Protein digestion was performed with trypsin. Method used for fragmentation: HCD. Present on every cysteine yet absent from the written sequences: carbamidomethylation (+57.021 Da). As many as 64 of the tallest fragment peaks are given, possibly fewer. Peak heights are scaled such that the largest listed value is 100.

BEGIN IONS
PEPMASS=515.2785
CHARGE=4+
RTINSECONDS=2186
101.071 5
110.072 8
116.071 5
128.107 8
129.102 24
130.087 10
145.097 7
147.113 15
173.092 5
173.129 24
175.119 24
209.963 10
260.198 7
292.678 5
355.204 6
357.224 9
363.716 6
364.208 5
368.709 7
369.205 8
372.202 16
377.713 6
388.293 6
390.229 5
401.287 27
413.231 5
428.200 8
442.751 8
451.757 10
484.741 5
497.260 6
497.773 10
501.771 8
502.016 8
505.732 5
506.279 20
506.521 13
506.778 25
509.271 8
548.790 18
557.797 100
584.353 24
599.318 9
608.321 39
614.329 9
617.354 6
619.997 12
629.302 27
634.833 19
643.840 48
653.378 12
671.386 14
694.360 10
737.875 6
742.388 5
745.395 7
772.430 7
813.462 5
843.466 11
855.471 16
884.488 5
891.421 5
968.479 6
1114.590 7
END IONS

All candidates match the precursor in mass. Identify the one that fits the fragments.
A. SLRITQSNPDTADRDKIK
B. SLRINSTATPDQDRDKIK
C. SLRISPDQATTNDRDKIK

Result: B, SLRINSTATPDQDRDKIK.

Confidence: 99%
Fragment assignments: 147.113 is y1; 260.198 is y2; 388.293 is y3; 451.757 is y7++; 509.271 is y8++; 1114.590 is y9; 557.797 is y9++; 372.202 is y9+++; 608.321 is y10++; 643.840 is y11++; 694.360 is y12++; 737.875 is y13++; 619.997 is y16+++; 357.224 is b3; 584.353 is b5; 292.678 is b5++; 671.386 is b6; 772.430 is b7; 843.466 is b8; 129.102 is y1-H2O; 130.087 is y1-NH3; 884.488 is y7-H2O; 442.751 is y7-H2O++; 548.790 is y9-H2O++; 599.318 is y10-H2O++; 634.833 is y11-H2O++; 653.378 is b6-H2O; 377.713 is b7-H2O++; 413.231 is b8-H2O++; 173.129 is a2; 145.097 is TA-CO internal; 173.092 is TA internal; 101.071 is Q immonium